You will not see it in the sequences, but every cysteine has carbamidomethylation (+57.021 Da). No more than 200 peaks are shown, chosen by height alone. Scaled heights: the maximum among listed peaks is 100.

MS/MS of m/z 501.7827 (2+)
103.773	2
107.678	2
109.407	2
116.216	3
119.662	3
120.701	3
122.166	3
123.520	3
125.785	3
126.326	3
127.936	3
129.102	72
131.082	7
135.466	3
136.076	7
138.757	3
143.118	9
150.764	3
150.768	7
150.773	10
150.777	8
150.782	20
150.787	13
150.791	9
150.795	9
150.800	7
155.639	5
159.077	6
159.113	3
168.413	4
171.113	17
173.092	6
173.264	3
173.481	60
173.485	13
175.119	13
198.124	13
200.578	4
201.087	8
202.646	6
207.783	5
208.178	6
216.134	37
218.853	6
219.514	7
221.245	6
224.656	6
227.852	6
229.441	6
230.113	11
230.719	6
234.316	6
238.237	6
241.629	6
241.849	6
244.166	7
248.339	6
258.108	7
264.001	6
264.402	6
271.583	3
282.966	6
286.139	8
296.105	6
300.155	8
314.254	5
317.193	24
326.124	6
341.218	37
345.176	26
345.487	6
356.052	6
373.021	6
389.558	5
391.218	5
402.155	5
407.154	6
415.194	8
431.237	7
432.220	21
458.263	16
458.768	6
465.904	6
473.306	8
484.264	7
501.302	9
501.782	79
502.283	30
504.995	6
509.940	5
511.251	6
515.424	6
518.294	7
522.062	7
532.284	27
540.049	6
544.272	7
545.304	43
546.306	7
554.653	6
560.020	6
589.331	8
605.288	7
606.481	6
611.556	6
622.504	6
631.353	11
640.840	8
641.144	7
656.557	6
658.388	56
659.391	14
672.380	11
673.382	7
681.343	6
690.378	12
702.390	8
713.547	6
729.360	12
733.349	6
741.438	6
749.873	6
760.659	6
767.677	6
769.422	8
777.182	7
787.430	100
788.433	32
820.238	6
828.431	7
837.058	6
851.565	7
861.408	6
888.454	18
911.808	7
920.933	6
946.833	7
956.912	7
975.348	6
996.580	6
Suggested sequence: SKEILDAAR (99%)
Modifications: none | Theoretical neutral mass: 1001.5506 Da | Mass error: +0.3 ppm | Intensity explained: 36% | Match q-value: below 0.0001 | Source protein: Nucleolar protein 56 (CHLRE_12g525200v5, A0A2K3D4E7) | Position in protein: 243-251 | Organism: Chlamydomonas reinhardtii | Neutral mass: 1001.551 Da | Order not shown by the fragments: S1-K2
Assignments: {"787.43": "y7", "501.78": "p²⁺", "658.39": "y6", "545.30": "y5", "216.13": "b2", "788.43": "y7 13C", "502.28": "p²⁺ 13C", "345.18": "b3", "317.19": "y3", "432.22": "y4", "458.26": "b4", "659.39": "y6 13C", "175.12": "y1", "198.12": "b2-H2O", "769.42": "y7-H2O", "415.19": "y4-NH3", "300.16": "int. LDA", "546.31": "y5 13C", "258.11": "int. DAA"}

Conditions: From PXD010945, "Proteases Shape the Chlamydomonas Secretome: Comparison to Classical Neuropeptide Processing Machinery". The specimen is from Chlamydomonas reinhardtii. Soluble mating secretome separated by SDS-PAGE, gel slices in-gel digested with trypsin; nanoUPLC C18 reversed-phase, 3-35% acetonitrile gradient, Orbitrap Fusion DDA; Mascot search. The enzyme used for digestion was trypsin. Which instrument and fragmentation? Orbitrap Fusion and HCD.